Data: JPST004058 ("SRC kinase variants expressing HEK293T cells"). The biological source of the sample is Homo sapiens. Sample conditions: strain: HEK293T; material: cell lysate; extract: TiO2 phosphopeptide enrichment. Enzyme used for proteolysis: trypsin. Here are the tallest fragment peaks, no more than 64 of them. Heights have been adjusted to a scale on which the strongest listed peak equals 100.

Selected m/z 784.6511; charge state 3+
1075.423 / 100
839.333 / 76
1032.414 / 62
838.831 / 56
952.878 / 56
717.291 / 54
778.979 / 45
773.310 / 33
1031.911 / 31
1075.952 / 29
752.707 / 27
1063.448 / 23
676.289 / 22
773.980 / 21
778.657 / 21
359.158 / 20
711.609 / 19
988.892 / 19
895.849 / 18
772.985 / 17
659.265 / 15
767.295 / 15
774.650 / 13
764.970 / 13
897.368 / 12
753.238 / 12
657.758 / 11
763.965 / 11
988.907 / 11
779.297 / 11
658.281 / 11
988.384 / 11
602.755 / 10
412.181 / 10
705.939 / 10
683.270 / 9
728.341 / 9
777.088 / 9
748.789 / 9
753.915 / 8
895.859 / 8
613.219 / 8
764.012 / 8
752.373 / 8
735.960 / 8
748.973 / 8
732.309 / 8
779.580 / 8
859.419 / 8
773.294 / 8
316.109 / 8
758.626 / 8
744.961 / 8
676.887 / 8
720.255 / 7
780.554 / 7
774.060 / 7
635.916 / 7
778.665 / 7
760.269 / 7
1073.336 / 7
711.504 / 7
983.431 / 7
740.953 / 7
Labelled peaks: 838.831 (y12²⁺), 895.849 (y13²⁺), 952.878 (y14²⁺), 988.384 (y15²⁺), 1031.911 (y16²⁺), 1075.423 (y17²⁺), 676.289 (b7), 359.158 (b4-H2O), 658.281 (b7-H2O), 659.265 (b7-NH3), 983.431 (b10-NH3), 778.657 (parent-H2O³⁺), 778.979 (parent-NH3³⁺), 839.333 (y12²⁺ M+1), 988.892 (y15²⁺ M+1), 1032.414 (y16²⁺ M+1)
Assignment: TTSSANNPNLMY[Phospho]QDEC[Carbamidomethyl]DRR
Probability: 90%
Modified residues: phosphorylation on Y12 and carbamidomethylation on C16
Theoretical neutral mass: 2350.9308 Da
Intensity explained: 49%
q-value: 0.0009
From protein: Probable ATP-dependent RNA helicase DDX17 (DDX17, Q92841)
Residues the ladder does not order: P8-R19